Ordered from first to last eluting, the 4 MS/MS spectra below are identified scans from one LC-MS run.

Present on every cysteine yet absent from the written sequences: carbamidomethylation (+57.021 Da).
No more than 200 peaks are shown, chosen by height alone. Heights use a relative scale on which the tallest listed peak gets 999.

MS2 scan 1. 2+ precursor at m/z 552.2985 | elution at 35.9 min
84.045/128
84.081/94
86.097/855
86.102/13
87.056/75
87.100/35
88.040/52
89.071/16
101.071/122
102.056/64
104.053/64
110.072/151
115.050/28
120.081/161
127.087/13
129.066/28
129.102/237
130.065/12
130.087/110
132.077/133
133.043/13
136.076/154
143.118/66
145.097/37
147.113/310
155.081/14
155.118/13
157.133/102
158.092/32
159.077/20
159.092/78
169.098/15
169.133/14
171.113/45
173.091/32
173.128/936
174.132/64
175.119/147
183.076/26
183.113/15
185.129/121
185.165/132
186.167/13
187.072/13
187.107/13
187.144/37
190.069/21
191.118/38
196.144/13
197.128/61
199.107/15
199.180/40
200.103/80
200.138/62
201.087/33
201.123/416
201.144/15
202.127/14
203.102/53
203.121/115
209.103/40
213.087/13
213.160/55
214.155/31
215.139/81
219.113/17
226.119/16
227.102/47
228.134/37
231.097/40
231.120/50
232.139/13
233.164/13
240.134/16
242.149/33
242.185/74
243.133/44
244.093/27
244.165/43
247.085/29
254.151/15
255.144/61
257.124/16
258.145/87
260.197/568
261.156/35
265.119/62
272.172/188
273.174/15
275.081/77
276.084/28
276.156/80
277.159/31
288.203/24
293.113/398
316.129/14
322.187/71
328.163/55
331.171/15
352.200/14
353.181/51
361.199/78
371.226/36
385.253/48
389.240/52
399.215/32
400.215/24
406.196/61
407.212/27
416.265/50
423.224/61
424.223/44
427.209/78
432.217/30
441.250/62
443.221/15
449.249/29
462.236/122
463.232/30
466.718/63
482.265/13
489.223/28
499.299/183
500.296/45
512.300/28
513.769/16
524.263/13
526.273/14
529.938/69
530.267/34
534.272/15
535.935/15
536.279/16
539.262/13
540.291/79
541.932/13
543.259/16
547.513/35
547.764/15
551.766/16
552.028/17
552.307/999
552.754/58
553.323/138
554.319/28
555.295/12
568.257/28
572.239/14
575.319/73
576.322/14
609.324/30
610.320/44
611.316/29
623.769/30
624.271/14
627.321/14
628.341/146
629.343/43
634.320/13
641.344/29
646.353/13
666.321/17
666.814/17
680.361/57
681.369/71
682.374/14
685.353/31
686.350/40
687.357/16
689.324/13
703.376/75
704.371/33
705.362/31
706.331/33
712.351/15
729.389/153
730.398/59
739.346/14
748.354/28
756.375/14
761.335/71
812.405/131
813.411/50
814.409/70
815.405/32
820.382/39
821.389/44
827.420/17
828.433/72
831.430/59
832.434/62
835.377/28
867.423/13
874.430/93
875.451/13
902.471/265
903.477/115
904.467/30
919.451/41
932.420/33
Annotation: 84.045 = E-H2O immonium, 84.081 = K-NH3 immonium, 86.097 = L/I immonium, 87.100 = L/I immonium isotope, 101.071 = Q immonium, 102.056 = E immonium, 129.102 = y1-H2O, 130.087 = y1-NH3, 147.113 = y1, 159.092 = W immonium, 173.128 = a2, 174.132 = a2 isotope, 183.113 = b2-H2O, 201.123 = b2, 202.127 = b2 isotope, 244.165 = a3, 254.151 = b3-H2O, 258.145 = y2-H2O, 276.156 = y2, 277.159 = y2 isotope, 328.163 = internal AQQ, 407.212 = y6-H2O++, 443.221 = y7-NH3++, 462.236 = y3, 575.319 = y4, 576.322 = y4 isotope, 686.350 = y5-NH3, 687.357 = y5-NH3 isotope, 703.376 = y5, 814.409 = y6-NH3, 815.405 = y6-NH3 isotope, 831.430 = y6, 832.434 = y6 isotope, 902.471 = y7, 903.477 = y7 isotope
Assignment: SLAQQLWEK with an M+1 precursor
Confidence: 99%

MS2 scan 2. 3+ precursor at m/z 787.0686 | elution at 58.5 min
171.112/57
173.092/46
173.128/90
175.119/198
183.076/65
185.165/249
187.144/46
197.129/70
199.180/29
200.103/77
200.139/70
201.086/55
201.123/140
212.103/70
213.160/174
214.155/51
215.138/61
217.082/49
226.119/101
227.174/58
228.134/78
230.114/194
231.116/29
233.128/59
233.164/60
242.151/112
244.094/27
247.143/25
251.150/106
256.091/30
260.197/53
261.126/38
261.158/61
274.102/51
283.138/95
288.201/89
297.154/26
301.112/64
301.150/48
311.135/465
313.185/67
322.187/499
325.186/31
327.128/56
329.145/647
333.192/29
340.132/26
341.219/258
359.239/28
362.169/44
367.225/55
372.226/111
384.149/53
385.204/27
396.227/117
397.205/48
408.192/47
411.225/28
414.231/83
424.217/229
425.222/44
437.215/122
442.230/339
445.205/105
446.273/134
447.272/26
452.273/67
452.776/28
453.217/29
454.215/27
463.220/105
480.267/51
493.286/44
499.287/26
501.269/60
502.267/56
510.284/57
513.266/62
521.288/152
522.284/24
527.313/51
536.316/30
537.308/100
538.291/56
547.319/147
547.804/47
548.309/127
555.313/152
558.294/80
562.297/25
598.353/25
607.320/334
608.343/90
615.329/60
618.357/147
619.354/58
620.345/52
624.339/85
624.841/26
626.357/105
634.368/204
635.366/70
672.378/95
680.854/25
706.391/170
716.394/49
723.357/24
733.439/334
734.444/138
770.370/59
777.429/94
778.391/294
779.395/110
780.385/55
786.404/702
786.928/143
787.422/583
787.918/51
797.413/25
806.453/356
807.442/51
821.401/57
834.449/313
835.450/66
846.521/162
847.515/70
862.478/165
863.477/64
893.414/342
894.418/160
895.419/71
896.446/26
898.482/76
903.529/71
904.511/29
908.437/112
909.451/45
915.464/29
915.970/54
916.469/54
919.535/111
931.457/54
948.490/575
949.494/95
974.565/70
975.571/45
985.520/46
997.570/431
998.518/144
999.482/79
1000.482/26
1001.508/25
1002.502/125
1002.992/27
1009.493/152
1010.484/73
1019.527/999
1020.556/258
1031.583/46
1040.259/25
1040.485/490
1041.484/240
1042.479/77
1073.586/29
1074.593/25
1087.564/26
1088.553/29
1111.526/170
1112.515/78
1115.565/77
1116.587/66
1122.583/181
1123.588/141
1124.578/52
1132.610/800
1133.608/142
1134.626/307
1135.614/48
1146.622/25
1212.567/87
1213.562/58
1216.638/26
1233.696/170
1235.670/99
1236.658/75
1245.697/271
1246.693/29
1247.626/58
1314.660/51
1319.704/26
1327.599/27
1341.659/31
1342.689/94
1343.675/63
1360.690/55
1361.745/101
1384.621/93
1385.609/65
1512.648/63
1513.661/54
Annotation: 175.119 = y1, 242.151 = internal LGA, 244.094 = internal AGD, 251.150 = b2, 256.091 = internal GDT-H2O, 274.102 = internal GDT, 288.201 = y2, 301.112 = internal GAGD, 341.219 = internal VLGA, 359.239 = y3, 367.225 = b7++, 446.273 = y4, 452.273 = b9++, 452.776 = b9++ isotope, 493.286 = a5, 521.288 = b5, 547.319 = y5, 615.329 = b13-H2O++, 618.357 = y6, 624.339 = b13++, 624.841 = b13++ isotope, 634.368 = b6, 635.366 = b6 isotope, 733.439 = b7, 734.444 = b7 isotope, 778.391 = y7, 779.395 = y7 isotope, 846.521 = b8, 893.414 = y8, 894.418 = y8 isotope, 895.419 = y8 2nd isotope, 903.529 = b9, 974.565 = b10, 975.571 = b10 isotope, 1031.583 = b11, 1040.485 = y9, 1041.484 = y9 isotope, 1042.479 = y9 2nd isotope, 1111.526 = y10, 1146.622 = b12, 1212.567 = y11, 1213.562 = y11 isotope, 1327.599 = y12, 1384.621 = y13, 1512.648 = y15, 1513.661 = y15 isotope
Assignment: LHGNVIVLGAGDTAFDCATSALR with an M+1 precursor
Confidence: 99%

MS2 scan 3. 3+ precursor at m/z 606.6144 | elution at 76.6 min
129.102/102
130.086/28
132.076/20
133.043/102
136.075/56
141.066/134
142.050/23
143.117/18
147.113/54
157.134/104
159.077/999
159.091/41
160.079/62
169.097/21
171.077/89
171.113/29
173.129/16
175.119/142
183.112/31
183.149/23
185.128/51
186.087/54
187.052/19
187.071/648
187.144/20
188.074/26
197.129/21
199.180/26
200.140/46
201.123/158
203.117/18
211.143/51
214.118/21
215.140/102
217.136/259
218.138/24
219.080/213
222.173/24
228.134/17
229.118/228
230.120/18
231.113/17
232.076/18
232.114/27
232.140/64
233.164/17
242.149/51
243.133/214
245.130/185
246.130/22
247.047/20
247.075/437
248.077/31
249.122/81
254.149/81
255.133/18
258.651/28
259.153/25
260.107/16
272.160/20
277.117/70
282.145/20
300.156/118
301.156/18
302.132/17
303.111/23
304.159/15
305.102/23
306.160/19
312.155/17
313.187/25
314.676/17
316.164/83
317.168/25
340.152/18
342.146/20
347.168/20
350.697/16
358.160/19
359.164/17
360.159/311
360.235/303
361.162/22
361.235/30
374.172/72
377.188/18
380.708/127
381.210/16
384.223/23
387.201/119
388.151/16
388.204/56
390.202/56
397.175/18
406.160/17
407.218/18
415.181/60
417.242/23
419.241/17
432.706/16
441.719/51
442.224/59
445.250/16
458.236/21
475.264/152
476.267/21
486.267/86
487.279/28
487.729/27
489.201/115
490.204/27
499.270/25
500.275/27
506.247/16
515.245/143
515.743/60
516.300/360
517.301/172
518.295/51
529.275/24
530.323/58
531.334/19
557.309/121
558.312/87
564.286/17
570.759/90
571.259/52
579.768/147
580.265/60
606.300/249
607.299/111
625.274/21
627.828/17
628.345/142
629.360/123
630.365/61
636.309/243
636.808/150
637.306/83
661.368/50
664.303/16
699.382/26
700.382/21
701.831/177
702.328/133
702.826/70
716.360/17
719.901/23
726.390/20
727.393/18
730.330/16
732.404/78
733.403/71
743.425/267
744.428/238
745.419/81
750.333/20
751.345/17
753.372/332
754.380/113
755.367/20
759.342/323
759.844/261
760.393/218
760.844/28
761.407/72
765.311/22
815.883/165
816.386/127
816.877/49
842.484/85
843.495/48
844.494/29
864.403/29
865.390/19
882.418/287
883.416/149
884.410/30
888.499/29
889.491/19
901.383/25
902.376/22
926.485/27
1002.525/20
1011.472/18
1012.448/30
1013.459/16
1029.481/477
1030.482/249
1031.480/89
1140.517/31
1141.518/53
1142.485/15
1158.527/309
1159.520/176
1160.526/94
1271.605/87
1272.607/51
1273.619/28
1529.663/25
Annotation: 129.102 = y1-H2O, 130.086 = y1-NH3, 147.113 = y1, 157.134 = internal AL-CO, 159.077 = a2, 160.079 = a2 isotope, 185.128 = internal AL, 187.071 = b2, 188.074 = b2 isotope, 201.123 = internal LD-CO, 215.140 = internal LE-CO, 217.136 = internal ML-CO, 218.138 = internal ML-CO isotope, 219.080 = internal DM-CO, 229.118 = internal LD, 230.120 = internal LD isotope, 243.133 = internal LE, 245.130 = internal ML, 246.130 = internal ML isotope, 247.075 = internal DM, 248.077 = internal DM isotope, 249.122 = internal EF-CO, 272.160 = a3, 277.117 = internal EF, 282.145 = b3-H2O, 300.156 = b3, 360.159 = internal LDM, 360.235 = y3, 361.162 = internal LDM isotope, 361.235 = y3 isotope, 374.172 = internal MLE, 377.188 = y6++, 388.151 = internal EFE-H2O, 390.202 = internal LEF, 397.175 = b4-H2O, 406.160 = internal EFE, 415.181 = b4, 432.706 = y7-H2O++, 458.236 = y4-NH3, 475.264 = y4, 476.267 = y4 isotope, 489.201 = internal DMLE, 490.204 = internal DMLE isotope, 515.245 = y8++, 515.743 = y8++ isotope, 570.759 = y9-H2O++, 571.259 = y9-H2O++ isotope, 579.768 = y9++, 580.265 = y9++ isotope, 636.309 = y10++, 636.808 = y10++ isotope, 637.306 = y10++ 2nd isotope, 701.831 = y11++, 702.328 = y11++ isotope, 702.826 = y11++ 2nd isotope, 750.333 = y12-H2O++, 753.372 = y6, 754.380 = y6 isotope, 759.342 = y12++, 759.844 = y12++ isotope, 815.883 = y13++, 816.386 = y13++ isotope, 864.403 = y7-H2O, 865.390 = y7-NH3, 882.418 = y7, 883.416 = y7 isotope, 1011.472 = y8-H2O, 1012.448 = y8-NH3, 1013.459 = y8-NH3 isotope, 1029.481 = y8, 1030.482 = y8 isotope, 1031.480 = y8 2nd isotope, 1140.517 = y9-H2O, 1141.518 = y9-H2O isotope, 1158.527 = y9, 1271.605 = y10, 1272.607 = y10 isotope, 1273.619 = y10 2nd isotope
Assignment: DALDMLEFEFMDGRK with an M+1 precursor
Confidence: 99%

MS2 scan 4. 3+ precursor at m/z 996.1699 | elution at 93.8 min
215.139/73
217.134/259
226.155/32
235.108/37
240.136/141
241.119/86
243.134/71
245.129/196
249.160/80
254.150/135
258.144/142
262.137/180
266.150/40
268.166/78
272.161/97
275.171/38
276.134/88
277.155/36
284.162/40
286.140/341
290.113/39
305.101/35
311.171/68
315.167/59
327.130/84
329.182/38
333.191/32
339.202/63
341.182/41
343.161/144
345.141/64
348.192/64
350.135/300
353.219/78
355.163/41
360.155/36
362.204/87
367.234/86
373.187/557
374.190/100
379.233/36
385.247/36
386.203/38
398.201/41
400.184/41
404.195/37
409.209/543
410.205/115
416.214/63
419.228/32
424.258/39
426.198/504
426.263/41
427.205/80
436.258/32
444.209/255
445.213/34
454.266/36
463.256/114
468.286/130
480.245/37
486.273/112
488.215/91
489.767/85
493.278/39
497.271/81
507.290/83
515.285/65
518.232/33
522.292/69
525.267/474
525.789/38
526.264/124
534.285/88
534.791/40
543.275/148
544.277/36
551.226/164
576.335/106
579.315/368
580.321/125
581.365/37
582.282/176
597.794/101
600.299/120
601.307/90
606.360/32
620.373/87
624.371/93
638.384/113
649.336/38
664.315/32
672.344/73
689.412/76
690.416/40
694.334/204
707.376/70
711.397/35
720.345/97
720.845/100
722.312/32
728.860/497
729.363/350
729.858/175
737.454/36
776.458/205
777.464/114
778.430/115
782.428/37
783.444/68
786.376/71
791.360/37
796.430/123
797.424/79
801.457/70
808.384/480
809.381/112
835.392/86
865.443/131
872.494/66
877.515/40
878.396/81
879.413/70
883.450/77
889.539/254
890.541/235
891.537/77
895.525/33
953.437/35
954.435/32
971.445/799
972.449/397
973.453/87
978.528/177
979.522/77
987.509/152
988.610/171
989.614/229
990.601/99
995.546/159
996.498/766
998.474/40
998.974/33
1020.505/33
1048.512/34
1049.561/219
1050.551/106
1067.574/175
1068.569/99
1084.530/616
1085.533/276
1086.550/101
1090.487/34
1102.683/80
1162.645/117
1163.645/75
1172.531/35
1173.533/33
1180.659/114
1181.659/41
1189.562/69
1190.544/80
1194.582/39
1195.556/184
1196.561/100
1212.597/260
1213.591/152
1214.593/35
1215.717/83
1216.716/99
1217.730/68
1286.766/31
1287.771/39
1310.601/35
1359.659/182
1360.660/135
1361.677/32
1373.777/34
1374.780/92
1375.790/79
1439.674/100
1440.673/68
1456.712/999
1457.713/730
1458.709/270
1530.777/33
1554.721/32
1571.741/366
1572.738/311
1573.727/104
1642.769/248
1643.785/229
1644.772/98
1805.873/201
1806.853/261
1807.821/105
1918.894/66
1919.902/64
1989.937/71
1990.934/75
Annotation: 217.134 = internal PF-CO, 235.108 = internal YA, 245.129 = internal PF, 249.160 = internal IY-CO, 254.150 = internal VGP, 258.144 = a3, 262.137 = y2, 266.150 = internal PVS-H2O, 272.161 = internal SIA, 276.134 = internal FQ, 277.155 = internal IY, 284.162 = internal PVS, 286.140 = b3, 315.167 = a4, 329.182 = internal AVGT, 341.182 = internal GPVS, 343.161 = b4, 348.192 = internal AIY, 350.135 = internal YAD, 353.219 = internal VGPV, 360.155 = internal DPF, 373.187 = internal PFQ, 374.190 = internal PFQ isotope, 385.247 = internal SIAI, 400.184 = internal NDGI, 409.209 = y3, 416.214 = a5, 419.228 = internal AIYA, 426.198 = b5-H2O, 427.205 = b5-H2O isotope, 444.209 = b5, 445.213 = b5 isotope, 486.273 = internal PFQL, 488.215 = internal DPFQ, 515.285 = a6, 522.292 = y4, 525.267 = b6-H2O, 543.275 = b6, 544.277 = b6 isotope, 579.315 = y5, 580.321 = y5 isotope, 581.365 = internal PVSIAI, 597.794 = y10-H2O++, 600.299 = b7, 601.307 = b7 isotope, 649.336 = internal PFQLY, 694.334 = y6, 720.345 = y12-NH3++, 720.845 = y12-NH3++ isotope, 728.860 = y12++, 729.363 = y12++ isotope, 729.858 = y12++ 2nd isotope, 786.376 = y13++, 791.360 = y7-NH3, 808.384 = y7, 809.381 = y7 isotope, 865.443 = b10-H2O, 883.450 = b10, 953.437 = y8-H2O, 954.435 = y8-H2O isotope, 971.445 = y8, 972.449 = y8 isotope, 973.453 = y8 2nd isotope, 978.528 = b11-H2O, 1049.561 = b12-H2O, 1067.574 = b12, 1068.569 = b12 isotope, 1084.530 = y9, 1085.533 = y9 isotope, 1162.645 = b13-H2O, 1163.645 = b13-H2O isotope, 1180.659 = b13, 1181.659 = b13 isotope, 1194.582 = y10-H2O, 1195.556 = y10-NH3, 1196.561 = y10-NH3 isotope, 1212.597 = y10, 1213.591 = y10 isotope, 1214.593 = y10 2nd isotope, 1359.659 = y11, 1360.660 = y11 isotope, 1439.674 = y12-NH3, 1440.673 = y12-NH3 isotope, 1456.712 = y12, 1457.713 = y12 isotope, 1458.709 = y12 2nd isotope, 1554.721 = y13-NH3, 1571.741 = y13, 1572.738 = y13 isotope, 1642.769 = y14, 1643.785 = y14 isotope
Assignment: DAVGTVGPVSIAIYADPFQLYNDGIFDK with an M+1 precursor
Confidence: 99%

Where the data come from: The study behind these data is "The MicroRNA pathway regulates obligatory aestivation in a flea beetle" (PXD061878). The biological material was derived from Psylliodes chrysocephalus. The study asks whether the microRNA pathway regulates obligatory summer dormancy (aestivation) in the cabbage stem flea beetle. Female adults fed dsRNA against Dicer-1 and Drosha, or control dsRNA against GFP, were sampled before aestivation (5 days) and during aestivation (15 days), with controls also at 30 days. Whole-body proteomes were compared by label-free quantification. Sample conditions: material: whole body, adult females (pool of 4). Digestion protease: trypsin. The peptide ions were fragmented by HCD; the mass spectrometer was Q Exactive.